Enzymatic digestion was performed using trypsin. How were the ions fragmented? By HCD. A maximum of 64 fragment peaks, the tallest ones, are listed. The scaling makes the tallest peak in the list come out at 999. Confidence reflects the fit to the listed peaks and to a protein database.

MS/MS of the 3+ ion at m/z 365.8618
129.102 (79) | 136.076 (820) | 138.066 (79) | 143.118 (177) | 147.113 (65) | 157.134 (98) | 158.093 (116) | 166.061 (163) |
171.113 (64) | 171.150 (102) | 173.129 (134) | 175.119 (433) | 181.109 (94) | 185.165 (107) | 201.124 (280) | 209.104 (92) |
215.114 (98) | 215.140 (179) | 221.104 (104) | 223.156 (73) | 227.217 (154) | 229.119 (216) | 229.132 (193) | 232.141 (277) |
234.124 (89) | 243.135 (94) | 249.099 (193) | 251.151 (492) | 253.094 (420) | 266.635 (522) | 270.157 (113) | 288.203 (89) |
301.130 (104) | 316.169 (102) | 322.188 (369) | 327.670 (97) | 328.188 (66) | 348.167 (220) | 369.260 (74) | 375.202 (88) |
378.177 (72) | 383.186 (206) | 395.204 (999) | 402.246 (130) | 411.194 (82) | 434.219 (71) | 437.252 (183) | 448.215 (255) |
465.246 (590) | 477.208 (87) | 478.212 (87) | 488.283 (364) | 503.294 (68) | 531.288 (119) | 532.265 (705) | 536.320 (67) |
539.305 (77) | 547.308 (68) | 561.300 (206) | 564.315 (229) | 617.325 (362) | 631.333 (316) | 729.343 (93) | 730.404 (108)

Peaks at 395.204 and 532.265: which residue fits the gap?
Taking the difference yields 137.061, in agreement with histidine (H), residue mass 137.059.

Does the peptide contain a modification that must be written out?
No modifications to list.

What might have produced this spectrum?
HDLVVHYGR (almost certain, 99%)

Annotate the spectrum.
136.08 [imm Y], 158.09 [y(1)-NH3], 175.12 [y(1)], 201.12 [internal DL-CO], 215.11 [y(2)-NH3], 229.12 [internal DL], 232.14 [y(2)], 253.09 [b(2)], 266.64 [y(4)++], 301.13 [internal HY], 316.17 [y(5)++], 328.19 [internal DLV], 348.17 [b(3)-H2O], 378.18 [y(3)-NH3], 395.20 [y(3)], 437.25 [a(4)], 465.25 [b(4)], 532.27 [y(4)], 536.32 [a(5)], 564.32 [b(5)], 631.33 [y(5)], 730.40 [y(6)]